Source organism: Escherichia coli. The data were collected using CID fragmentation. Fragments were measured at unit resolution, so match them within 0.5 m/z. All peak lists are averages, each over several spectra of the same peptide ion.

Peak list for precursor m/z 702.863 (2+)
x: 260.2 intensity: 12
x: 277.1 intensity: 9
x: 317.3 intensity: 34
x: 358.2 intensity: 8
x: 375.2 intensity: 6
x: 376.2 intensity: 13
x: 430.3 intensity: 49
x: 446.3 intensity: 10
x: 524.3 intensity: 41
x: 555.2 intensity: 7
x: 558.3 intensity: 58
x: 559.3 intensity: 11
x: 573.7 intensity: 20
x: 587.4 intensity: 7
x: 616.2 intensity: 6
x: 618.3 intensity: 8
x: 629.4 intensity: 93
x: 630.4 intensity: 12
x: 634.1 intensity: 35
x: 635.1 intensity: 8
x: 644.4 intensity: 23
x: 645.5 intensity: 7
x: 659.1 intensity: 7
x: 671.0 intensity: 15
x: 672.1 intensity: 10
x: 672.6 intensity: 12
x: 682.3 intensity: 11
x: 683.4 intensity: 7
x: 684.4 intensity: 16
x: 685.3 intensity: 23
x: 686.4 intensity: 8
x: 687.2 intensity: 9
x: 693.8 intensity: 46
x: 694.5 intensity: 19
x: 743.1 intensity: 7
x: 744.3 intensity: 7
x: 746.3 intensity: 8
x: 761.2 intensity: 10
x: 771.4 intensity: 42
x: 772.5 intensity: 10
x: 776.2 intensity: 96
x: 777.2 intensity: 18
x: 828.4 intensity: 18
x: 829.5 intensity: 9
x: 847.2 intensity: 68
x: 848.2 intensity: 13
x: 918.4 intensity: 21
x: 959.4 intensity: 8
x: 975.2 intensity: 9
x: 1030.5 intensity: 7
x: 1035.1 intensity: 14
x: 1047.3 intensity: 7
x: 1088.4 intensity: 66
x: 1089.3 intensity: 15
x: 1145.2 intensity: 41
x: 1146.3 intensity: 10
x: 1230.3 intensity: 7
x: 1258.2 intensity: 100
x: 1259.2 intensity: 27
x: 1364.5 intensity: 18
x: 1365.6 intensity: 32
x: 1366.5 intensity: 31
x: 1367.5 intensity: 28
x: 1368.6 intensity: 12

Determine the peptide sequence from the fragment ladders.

For the precursor at m/z 702.863 in charge state 2+, the neutral mass is 1403.711 Da.

y ions read from the C-terminal end; the starting point is water plus a proton (19.018):
y2 260.2: +241.2 = maybe K/Q + L/I; order not shown
y3 317.3: +57.1 = G
y4 430.3: +113.0 = L/I
y5 558.3: +128.0 = K/Q
y6 629.4: +71.1 = A
y8 771.4: +142.0 = a mass that would fit A + A
y9 918.4: +147.0 = a mass that would fit F, or M(+15.99)
y10 1047.3: +128.9 = E
Mass difference, last y ion to MH+: 357.4 = an open gap

In the b series, reading runs from the N-terminus and begins at a proton (1.007):
b? 358.2: +357.2 = an open gap
b? 634.1: +275.9 = maybe E + F, or E + M(+15.99), or L/I + Y; order not shown
b? 776.2: +142.1 = a mass that would fit A + A
b? 847.2: +71.0 = A
b? 975.2: +128.0 = K/Q
b? 1088.4: +113.2 = L/I
b? 1145.2: +56.8 = G
From: last b ion; to: whole peptide (MH+ - H2O); difference: 241.5 = maybe K/Q + L/I; order not shown

So far the sequence reads [357.2]E[147.0][142.1]A(K/Q)LG[241.2], with masses in place of the unread parts. Each L may be isoleucine.

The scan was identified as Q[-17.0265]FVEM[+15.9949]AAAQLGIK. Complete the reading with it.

The gap of 357.2 is Q[-17.0265]FV, calculated 357.169.
The gap of 147.0 is M[+15.9949], calculated 147.035.
The gap of 142.1 is AA, calculated 142.074.
The gap of 241.2 is IK, calculated 241.179.
Calculated mass 1403.712 Da; observed 1403.711 Da.

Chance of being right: 0.99
What each peak is:
ion	m/z
b7+	776.2
y6+	629.4
b8+	847.2
b10+	1088.4
y5+	558.3
y4+	430.3
prec-H2O++	693.8
y8+	771.4
y10++	524.3
b11+	1145.2
b5+	634.1
y3+	317.3
y9+	918.4
y11++	573.7
b7+ iso1	777.2
b10+ iso1	1089.3
b8+ iso1	848.2
y2+	260.2
y6+ iso1	630.4
y5+ iso1	559.3
b11+ iso1	1146.3
y8+ iso1	772.5
b9+	975.2
b6-H2O+	687.2
b5+ iso1	635.1
b3+	358.2
y10-NH3+	1030.5
y10+	1047.3
b5-H2O+	616.2